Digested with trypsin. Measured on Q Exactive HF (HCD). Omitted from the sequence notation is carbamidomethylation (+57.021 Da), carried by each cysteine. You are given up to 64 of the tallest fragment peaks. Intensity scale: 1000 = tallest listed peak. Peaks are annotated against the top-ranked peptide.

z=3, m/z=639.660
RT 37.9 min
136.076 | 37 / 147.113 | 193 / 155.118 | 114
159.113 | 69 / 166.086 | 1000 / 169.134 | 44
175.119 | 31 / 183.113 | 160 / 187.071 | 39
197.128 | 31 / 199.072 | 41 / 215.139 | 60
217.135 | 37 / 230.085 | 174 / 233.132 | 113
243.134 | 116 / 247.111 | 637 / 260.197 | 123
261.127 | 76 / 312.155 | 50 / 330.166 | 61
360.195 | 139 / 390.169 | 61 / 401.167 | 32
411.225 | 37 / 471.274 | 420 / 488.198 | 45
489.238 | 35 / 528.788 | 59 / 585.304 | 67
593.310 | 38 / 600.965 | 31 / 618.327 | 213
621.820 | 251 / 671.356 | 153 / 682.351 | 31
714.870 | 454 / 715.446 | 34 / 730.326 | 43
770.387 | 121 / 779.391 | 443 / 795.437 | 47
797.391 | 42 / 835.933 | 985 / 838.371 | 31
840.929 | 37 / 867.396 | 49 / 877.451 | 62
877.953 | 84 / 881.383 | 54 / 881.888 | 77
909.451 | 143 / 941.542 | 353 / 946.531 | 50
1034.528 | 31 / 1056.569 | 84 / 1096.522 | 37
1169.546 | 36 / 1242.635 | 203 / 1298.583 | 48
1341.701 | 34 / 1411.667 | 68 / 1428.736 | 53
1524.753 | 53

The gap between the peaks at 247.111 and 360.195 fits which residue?
The residue mass of leucine or isoleucine (L/I) is 113.084, which matches the gap of 113.084.

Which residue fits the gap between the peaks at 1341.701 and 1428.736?
Gap of 87.035 observed, consistent with residue mass 87.032 for serine (S).

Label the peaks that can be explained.
147.113 -> y1 +K, 260.197 -> y2 +L, 715.446 -> y6, 941.542 -> y8 +PE, 471.274 -> y8^2, 1056.569 -> y9 +D, 528.788 -> y9^2, 593.310 -> y10^2 +E, 1242.635 -> y11 +G, 621.820 -> y11^2, 1341.701 -> y12 +V, 671.356 -> y12^2, 1428.736 -> y13 +S, 714.870 -> y13^2, 779.391 -> y14^2 +E, 835.933 -> y15^2 +L, 909.451 -> y16^2 +M(ox), 247.111 -> b2 +VM(ox), 360.195 -> b3 +L, 489.238 -> b4 +E, 770.387 -> y14-H2O^2, 877.451 -> y16-CH4SO^2, 183.113 -> b2-CH4SO, 618.327 -> precursor-CH4SO^3, 187.071 -> int GE, 215.139 -> int LE-CO, 233.132 -> int M(ox)L-CO, 243.134 -> int LE, 261.127 -> int M(ox)L, 312.155 -> int LES-H2O, 330.166 -> int LES, 390.169 -> int M(ox)LE, 401.167 -> int VGED, 682.351 -> int PEREGL, 877.953 -> y16-CH4SO^2 isotope

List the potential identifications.
VM(ox)LESVGEDPEREGLLK - 99%

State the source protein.
GTP cyclohydrolase 1 (folE, Q55759), residues 56 to 72.

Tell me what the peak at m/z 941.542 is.
Assignment for m/z 941.542: y8, i.e. the last 8 residues (PEREGLLK), charge 1+.